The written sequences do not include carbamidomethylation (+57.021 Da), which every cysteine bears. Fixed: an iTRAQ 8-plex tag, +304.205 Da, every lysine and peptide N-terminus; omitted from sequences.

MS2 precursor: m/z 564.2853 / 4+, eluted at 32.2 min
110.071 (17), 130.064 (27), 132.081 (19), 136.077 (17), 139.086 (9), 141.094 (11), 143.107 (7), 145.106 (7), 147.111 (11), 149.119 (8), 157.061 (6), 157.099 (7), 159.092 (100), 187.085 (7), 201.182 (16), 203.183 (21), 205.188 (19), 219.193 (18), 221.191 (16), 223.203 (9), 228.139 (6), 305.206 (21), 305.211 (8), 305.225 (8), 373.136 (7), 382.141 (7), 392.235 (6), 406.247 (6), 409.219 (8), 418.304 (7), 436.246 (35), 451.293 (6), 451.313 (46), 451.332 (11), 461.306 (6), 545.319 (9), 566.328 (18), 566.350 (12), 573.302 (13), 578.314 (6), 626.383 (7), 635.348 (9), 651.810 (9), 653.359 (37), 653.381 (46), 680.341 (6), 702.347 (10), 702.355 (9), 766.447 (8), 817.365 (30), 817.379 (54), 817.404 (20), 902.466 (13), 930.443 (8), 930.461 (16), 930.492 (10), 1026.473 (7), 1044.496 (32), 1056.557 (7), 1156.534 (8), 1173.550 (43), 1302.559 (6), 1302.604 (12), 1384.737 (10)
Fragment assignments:
y1+: 451.31
y2+: 566.35
y3+: 653.38
y4+: 766.45
b1+: 436.25
b2+: 573.30
b3+: 702.36
b4+: 817.38
b5+: 930.46
b6+: 1044.50
b7+: 1173.55
b8+: 1302.60
b8++: 651.81
b7-NH3+: 1156.53
a2+: 545.32
a5+: 902.47
internal-NEE: 373.14
H immonium: 110.07
W immonium: 159.09
cleaved tag: 305.21
Peptide candidates: {"MHEDINEEWISDK": "99%"}
Mods: only the fixed ones
Formula: C84[13C]14H152N24[15N]2O32S
Monoisotopic mass: 2253.1197 Da
Explained intensity: 49%

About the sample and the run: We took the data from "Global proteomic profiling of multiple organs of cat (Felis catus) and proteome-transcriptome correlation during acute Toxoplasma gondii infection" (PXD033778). organism=Felis catus. The sample: time: 7 days post-infection. Proteolysis was carried out with trypsin. The peptides were measured on TripleTOF 5600.